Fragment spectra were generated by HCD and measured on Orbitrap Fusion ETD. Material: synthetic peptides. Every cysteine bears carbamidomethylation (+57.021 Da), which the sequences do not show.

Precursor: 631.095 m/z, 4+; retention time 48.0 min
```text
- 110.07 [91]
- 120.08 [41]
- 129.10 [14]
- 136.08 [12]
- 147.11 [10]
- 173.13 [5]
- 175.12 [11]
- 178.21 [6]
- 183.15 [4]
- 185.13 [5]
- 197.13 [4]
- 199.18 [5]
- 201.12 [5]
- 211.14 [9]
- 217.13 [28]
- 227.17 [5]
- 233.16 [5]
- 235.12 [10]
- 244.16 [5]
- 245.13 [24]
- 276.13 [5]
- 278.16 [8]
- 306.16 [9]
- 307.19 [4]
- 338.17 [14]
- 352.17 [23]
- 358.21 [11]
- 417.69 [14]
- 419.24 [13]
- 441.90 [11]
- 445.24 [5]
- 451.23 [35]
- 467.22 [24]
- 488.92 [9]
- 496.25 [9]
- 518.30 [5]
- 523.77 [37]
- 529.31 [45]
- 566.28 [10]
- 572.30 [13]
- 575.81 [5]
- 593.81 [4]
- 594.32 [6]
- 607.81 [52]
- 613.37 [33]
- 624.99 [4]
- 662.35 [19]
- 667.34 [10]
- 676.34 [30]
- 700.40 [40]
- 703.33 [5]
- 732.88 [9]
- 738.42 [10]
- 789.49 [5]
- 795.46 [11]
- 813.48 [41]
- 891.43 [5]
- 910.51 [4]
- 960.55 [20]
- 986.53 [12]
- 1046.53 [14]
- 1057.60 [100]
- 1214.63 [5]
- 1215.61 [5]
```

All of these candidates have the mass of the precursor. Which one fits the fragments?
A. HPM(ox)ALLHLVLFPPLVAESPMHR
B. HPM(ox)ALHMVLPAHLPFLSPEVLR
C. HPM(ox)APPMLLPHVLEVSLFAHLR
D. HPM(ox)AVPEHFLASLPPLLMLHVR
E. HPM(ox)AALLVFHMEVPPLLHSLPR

Choice B (HPM(ox)ALHMVLPAHLPFLSPEVLR). Totals of matched b and y ions: 4 for A, 24 for B, 5 for C, 4 for D and 3 for E.

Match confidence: 98%
What each peak is: 1057.60 = y(9)+; 110.07 = imm(H); 607.81 = b(11)++; 529.31 = y(9)++; 120.08 = imm(F); 813.48 = y(7)+; 700.40 = y(6)+; 523.77 = b(9)++; 451.23 = b(12)+++; 613.37 = y(5)+; 676.34 = b(12)++; 217.13 = int. PF-CO; 467.22 = b(8)++; 245.13 = int. PF; 352.17 = b(6)++; 960.55 = y(8)+; 1046.53 = b(9)+; 417.69 = b(7)++; 419.24 = int. LPAH; 572.30 = b(10)++; 175.12 = y(1)+; 358.21 = int. LPF; 235.12 = b(2)+; 667.34 = b(12)-H2O++; 738.42 = y(13)++; 566.28 = b(5)+; 732.88 = b(13)++; 488.92 = b(13)+++; 211.14 = int. LP; 306.16 = int. PAH; 173.13 = int. LS-CO; 703.33 = b(6)+; 1214.63 = b(11)+; 185.13 = int. AL; 445.24 = int. PFLS; 201.12 = int. LS; 183.15 = int. LP-CO; 307.19 = y(5)++